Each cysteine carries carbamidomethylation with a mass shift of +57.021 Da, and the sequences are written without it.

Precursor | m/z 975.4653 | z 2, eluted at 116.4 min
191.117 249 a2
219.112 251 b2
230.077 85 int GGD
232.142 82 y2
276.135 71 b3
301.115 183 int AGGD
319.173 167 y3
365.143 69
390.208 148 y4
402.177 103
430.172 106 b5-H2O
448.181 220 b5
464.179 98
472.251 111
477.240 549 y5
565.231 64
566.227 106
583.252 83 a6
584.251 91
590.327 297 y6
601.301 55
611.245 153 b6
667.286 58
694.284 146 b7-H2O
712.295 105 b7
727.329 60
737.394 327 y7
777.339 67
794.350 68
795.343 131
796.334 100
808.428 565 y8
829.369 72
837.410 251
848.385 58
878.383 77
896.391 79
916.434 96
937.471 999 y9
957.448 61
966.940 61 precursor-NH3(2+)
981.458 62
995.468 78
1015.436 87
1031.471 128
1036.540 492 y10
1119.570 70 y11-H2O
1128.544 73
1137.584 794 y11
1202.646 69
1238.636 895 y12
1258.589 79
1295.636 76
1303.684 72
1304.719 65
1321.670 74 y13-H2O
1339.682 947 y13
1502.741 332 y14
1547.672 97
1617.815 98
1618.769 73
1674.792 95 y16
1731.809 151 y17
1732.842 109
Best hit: FAGGDYTTTVEAFISASGR (99%)
Modified residues: none
Formula: C86H128N22O30
Share of listed intensity explained: 74%
Bond coverage: 15 of 18
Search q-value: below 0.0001
Measured neutral mass: 1948.916 Da

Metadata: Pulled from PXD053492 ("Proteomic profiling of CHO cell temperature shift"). organism=Cricetulus griseus. The proteins had been digested by trypsin. Run on Orbitrap Eclipse, fragmented with HCD.